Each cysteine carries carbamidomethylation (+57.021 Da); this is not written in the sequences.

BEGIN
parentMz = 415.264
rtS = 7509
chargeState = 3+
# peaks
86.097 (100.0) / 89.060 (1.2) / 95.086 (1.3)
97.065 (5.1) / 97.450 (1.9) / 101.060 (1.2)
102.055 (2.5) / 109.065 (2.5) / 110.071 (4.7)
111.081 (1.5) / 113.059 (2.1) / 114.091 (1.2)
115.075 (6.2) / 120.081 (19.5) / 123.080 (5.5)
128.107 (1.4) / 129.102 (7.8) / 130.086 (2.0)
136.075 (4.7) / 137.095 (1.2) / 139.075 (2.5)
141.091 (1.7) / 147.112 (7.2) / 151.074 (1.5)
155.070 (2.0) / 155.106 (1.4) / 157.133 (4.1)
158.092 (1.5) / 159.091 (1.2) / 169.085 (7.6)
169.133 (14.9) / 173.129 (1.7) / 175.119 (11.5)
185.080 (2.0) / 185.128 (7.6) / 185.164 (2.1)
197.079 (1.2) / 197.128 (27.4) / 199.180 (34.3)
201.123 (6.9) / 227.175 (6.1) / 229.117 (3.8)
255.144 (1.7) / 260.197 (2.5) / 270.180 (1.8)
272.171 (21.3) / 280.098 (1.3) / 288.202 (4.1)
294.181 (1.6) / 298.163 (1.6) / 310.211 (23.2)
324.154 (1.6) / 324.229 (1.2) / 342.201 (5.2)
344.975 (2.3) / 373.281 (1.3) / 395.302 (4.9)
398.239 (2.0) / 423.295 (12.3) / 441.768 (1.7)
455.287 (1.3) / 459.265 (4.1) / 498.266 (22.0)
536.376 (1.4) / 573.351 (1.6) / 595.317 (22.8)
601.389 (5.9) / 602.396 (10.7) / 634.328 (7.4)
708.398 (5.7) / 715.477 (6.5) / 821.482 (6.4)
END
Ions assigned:
  175.119 y1
  272.171 y2
  498.266 y4
  595.317 y5
  298.163 y5^2+
  708.398 y6
  821.482 y7
  227.175 b2
  324.229 b3
  423.295 b4
  536.376 b5
  158.092 y1-17
  255.144 y2-17
  199.180 a2
  395.302 a4
  169.133 internal-PV-28
  197.128 internal-PV
  310.211 internal-IPV
  324.154 internal-PPE
  86.097 imm. L/I
  102.055 imm. E
Possible sequences:
- LIPVILPPEPR	0.99
Modifications: none
Elemental formula: C60H102N14O14
Share of listed intensity explained: 63%
Cleavages seen: 8 of 10
Protein: Capping protein inhibiting regulator of actin like (Cracdl, E9Q3M9)
Location: 999-1009
Precursor neutral mass: 1242.770 Da
Stretches of unproven order: P8-E9

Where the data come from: Origin (species): Mus musculus. The sample: material: whole brain lysate immunoprecipitate; treatment: control IgG IP; extract: gel plug in-gel tryptic digest. Enzyme used for proteolysis: trypsin. Tandem mass spectra were obtained on Q Exactive Plus.